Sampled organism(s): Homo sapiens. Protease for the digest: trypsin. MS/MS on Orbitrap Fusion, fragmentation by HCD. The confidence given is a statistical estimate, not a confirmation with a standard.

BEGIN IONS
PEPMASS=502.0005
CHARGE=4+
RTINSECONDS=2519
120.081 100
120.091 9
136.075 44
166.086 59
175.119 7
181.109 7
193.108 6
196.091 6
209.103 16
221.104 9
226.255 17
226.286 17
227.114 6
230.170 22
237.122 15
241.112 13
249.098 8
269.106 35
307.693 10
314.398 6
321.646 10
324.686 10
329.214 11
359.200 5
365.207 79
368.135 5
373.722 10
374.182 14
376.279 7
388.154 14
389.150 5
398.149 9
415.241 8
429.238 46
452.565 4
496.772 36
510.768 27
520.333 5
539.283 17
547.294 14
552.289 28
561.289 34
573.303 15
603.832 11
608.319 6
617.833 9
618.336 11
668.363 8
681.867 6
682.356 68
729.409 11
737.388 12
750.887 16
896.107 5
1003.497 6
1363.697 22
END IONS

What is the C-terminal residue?
It is phenylalanine (F).

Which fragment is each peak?
Imm-F = 120.081, Imm-Y = 136.075, y1 = 166.086, int(HA-CO) = 181.109, int(HA) = 209.103, tag ion = 230.170, y2 = 237.122, int(HM-CO) = 241.112, int(HM) = 269.106, b3++ = 307.693, y5++ = 321.646, b4++ = 365.207, y3 = 374.182, int(EHM) = 398.149, b5++ = 429.238, b6++ = 510.768, b7-H2O++ = 552.289, b7++ = 561.289, b8++ = 617.833, b8++ M+1 = 618.336, b9++ = 682.356, b4 = 729.409, b10++ = 750.887, b6-NH3 = 1003.497, b9 = 1363.697

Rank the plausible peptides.
  [+229.1629]-LRDDQYTLEHMHAF, 0.99